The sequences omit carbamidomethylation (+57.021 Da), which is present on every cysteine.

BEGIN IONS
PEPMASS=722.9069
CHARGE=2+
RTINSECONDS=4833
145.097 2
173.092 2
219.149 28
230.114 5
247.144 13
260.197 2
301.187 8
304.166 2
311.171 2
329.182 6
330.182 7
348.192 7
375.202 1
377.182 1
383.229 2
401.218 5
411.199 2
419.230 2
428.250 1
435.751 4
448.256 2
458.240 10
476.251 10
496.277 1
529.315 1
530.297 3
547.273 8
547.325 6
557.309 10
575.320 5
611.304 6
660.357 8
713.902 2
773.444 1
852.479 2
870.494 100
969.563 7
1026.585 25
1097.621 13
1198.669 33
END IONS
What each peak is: [(145.10, "int TA-CO"), (173.09, "int TA"), (219.15, "a2+"), (230.11, "int TAG"), (247.14, "b2+"), (260.20, "y2+"), (329.18, "int VTAG"), (330.18, "b3-H2O+"), (348.19, "b3+"), (401.22, "b4-H2O+"), (419.23, "b4+"), (435.75, "y8++"), (448.26, "a5+"), (458.24, "b5-H2O+"), (476.25, "b5+"), (496.28, "int PIIGD"), (547.27, "y5+"), (547.33, "a6+"), (557.31, "b6-H2O+"), (575.32, "b6+"), (611.30, "int PIIGDD"), (660.36, "y6+"), (713.90, "prec-H2O++"), (773.44, "y7+"), (852.48, "y8-H2O+"), (870.49, "y8+"), (969.56, "y9+"), (1026.59, "y10+"), (1097.62, "y11+"), (1198.67, "y12+")]
Candidate sequences:
1) FVTAGVPIIGDDIK, probability 0.99
PTMs: none
Theoretical neutral mass: 1443.7973 Da
Precursor mass error: +1.3 ppm
Bonds covered: 9 of 13
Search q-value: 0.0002
Protein: Myo-inositol-1-phosphate synthase family protein (cbdbA943, A0A916NZD4)
Taxon: Dehalococcoides mccartyi
Order not shown by the fragments: F1-V2, G10-D12, I13-K14

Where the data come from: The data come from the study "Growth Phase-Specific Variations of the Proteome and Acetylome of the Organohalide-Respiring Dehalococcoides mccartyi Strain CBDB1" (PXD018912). This sample is of Dehalococcoides mccartyi CBDB1 origin. Sample conditions: strain: CBDB1; material: cells; medium: carbonate-buffered synthetic medium with acetate, hydrogen and 1,2,3-trichlorobenzene. Digestion enzyme: trypsin.